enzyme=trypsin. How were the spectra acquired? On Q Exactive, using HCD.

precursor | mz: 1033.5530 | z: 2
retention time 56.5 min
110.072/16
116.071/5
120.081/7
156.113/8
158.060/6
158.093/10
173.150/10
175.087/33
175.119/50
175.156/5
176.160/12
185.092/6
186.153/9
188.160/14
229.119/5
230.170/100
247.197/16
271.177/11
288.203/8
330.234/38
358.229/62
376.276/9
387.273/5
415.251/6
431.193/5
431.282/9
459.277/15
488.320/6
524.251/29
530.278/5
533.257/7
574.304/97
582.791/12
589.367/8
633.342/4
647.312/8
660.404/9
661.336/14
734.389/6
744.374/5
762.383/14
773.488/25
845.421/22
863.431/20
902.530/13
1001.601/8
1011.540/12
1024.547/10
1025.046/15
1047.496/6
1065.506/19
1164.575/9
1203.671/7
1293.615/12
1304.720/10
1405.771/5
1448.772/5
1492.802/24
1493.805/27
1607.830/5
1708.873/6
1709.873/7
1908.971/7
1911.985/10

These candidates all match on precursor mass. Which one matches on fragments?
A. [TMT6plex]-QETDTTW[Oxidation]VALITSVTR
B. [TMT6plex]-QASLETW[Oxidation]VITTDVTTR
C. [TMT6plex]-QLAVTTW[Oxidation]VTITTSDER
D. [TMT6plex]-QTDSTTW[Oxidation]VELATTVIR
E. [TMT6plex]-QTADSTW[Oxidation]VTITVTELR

Option D.

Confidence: 90%
Fragment assignments: 158.093 y1-NH3; 175.119 y1; 229.119 int VE; 230.170 cleaved tag; 271.177 y2-NH3; 288.203 y2; 330.234 a1; 358.229 b1; 387.273 y3; 431.193 int W[Oxidation]VE; 431.282 a2; 459.277 b2; 488.320 y4; 574.304 b3; 589.367 y5; 633.342 a4; 660.404 y6; 661.336 b4; 734.389 a5; 744.374 b5-H2O; 762.383 b5; 773.488 y7; 845.421 b6-H2O; 863.431 b6; 902.530 y8; 1001.601 y9; 1024.547 parent-H2O²⁺; 1025.046 parent-NH3²⁺; 1047.496 b7-H2O; 1065.506 b7; 1164.575 b8; 1203.671 y10; 1293.615 b9; 1304.720 y11; 1405.771 y12; 1492.802 y13; 1493.805 y13 M+1; 1607.830 y14; 1708.873 y15; 1709.873 y15 M+1